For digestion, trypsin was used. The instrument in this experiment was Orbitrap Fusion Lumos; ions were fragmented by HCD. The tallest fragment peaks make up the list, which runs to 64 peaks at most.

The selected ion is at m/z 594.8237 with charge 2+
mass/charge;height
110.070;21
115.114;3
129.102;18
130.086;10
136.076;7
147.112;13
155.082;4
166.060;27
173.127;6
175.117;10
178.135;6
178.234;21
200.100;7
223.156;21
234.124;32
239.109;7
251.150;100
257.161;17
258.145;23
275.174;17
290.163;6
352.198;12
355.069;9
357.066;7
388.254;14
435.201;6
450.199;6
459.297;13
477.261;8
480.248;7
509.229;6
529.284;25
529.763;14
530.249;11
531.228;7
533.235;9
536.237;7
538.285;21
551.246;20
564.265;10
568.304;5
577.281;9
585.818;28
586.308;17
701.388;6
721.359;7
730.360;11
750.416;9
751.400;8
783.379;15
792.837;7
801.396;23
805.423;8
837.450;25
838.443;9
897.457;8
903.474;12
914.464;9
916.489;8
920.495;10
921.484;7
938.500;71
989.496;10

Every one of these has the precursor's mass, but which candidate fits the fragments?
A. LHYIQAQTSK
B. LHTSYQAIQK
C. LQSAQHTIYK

Answer: B
Totals of matched b and y ions: 4 for A, 13 for B and 2 for C.

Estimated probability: 0.99
Fragment annotation: b2 (251.150); y8 (938.500); parent-H2O++ (585.818); y7 (837.450); y9-H2O++ (529.284); b7 (801.396); y2-NH3 (258.145); a2 (223.156); y9++ (538.285); H immonium (110.070); y1-H2O (129.102); y2-H2O (257.161); y2 (275.174); parent-NH3++ (586.308); b7-H2O (783.379); y9-NH3++ (529.763); y3 (388.254); y1 (147.112); y4 (459.297); b3 (352.198); b6 (730.360); y8-H2O (920.495); y1-NH3 (130.086); b8 (914.464); y6 (750.416); b8-NH3 (897.457); y8-NH3 (921.484); Y immonium (136.076); SYQA internal (450.199)